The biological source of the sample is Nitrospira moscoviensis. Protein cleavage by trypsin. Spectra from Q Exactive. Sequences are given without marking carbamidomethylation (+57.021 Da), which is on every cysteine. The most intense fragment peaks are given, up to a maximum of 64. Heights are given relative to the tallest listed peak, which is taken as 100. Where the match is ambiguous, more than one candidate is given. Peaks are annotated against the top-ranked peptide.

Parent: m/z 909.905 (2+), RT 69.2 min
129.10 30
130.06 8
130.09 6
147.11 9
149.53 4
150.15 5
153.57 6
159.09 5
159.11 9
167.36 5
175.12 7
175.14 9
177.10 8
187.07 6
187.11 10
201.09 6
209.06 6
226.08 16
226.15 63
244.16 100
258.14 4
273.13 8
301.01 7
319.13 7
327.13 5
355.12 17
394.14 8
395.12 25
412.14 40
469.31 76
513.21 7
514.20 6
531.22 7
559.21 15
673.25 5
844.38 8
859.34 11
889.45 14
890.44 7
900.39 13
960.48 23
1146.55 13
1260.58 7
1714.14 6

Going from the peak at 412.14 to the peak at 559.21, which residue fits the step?
A gap of 147.07 fits phenylalanine (F), residue mass 147.07.

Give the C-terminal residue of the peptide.
Lysine, i.e. K.

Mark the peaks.
y1 +K = 147.11, y2 +P = 244.16, y4 +PK = 469.31, y8 = 889.45, y9 +A = 960.48, y10 +W = 1146.55, y11 +N = 1260.58, b2 +[-17.0265]-QN = 226.08, b3 +E = 355.12, b4 +G = 412.14, b5 +F = 559.21, b6 +N = 673.25, b7 +W = 859.34, y1-H2O = 129.10, y1-NH3 = 130.09, y2-H2O = 226.15, b2-NH3 = 209.06, b4-H2O = 394.14, b4-NH3 = 395.12, a3 = 327.13, a5 = 531.22, EG internal = 187.07, W immonium = 159.09

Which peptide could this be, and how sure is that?
#1 [-17.0265]-QNEGFNWASMSDPKPK (prob. 99%)

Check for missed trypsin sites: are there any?
No site was missed.

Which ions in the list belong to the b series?
b2, b3, b4, b5, b6 and b7.